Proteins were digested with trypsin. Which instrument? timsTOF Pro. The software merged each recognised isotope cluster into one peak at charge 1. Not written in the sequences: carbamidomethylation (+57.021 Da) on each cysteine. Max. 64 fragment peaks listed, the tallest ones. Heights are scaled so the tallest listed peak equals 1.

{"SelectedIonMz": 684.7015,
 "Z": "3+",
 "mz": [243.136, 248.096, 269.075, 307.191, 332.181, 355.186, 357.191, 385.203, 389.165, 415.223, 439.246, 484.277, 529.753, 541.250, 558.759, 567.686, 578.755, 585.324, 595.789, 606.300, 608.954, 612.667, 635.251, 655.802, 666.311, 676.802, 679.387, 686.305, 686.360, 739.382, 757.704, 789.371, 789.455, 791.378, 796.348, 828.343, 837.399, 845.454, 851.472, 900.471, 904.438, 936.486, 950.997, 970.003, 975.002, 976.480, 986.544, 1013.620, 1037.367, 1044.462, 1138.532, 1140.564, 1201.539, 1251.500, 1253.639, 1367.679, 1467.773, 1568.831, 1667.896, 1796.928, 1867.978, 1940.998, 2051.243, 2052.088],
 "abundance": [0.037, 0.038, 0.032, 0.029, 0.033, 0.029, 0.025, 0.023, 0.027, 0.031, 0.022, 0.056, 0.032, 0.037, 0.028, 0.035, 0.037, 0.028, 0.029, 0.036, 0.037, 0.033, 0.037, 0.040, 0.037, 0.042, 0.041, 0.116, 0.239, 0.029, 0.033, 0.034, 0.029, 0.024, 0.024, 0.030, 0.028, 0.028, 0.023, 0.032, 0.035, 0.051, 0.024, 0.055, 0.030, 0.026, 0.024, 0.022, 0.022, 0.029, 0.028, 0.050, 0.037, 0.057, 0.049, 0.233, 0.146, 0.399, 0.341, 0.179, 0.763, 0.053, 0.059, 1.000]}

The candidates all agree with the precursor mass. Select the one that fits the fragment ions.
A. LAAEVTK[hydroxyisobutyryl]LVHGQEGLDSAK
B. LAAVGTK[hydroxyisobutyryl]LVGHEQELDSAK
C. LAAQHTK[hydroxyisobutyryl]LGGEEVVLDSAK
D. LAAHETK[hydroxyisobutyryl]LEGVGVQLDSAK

A fits best. Totals of matched b and y ions: 12 for A, 3 for B, 3 for C and 3 for D.

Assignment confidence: highly likely
Peaks accounted for: y9 = 904.438, y11 = 1140.564, y12 = 1253.639, y13 = 1467.773, y14 = 1568.831, y15 = 1667.896, y16 = 1796.928, y17 = 1867.978, y18^2 = 970.003, b4 = 385.203, b5 = 484.277, b6 = 585.324, precursor = 2052.088